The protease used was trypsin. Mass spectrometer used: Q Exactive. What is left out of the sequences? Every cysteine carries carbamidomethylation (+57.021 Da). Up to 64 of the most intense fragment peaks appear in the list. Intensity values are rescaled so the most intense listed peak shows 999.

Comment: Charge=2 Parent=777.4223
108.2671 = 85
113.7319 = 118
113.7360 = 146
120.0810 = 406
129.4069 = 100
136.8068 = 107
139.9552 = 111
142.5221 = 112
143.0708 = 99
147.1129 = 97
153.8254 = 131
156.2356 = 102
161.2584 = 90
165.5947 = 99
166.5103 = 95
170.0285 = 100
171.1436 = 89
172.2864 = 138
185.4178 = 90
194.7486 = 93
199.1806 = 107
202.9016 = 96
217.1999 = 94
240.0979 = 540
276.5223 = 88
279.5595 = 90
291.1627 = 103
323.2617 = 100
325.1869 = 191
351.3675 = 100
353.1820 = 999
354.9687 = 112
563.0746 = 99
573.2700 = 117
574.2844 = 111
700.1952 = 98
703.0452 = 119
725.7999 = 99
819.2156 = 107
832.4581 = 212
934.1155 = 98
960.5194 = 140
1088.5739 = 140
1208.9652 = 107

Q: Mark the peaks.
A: 147.1129 -> y1 +K | 832.4581 -> y7 | 960.5194 -> y8 +Q | 1088.5739 -> y9 +Q | 240.0979 -> b2 +[Gln->pyro-Glu]-QQ | 353.1820 -> b3 +L | 325.1869 -> a3

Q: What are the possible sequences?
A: [Gln->pyro-Glu]-QQLLQQDLMNVLK
P(correct): 99%
Competing matches: n/a

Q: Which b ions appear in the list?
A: b2 and b3.

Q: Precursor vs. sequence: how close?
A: We calculate m/z 777.4214, so the error is +1.1 ppm.

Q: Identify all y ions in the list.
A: y1, y7, y8 and y9.

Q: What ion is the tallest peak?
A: The ion at m/z 353.1820 is b3, corresponding to the first 3 residues (QQL), charge 1+.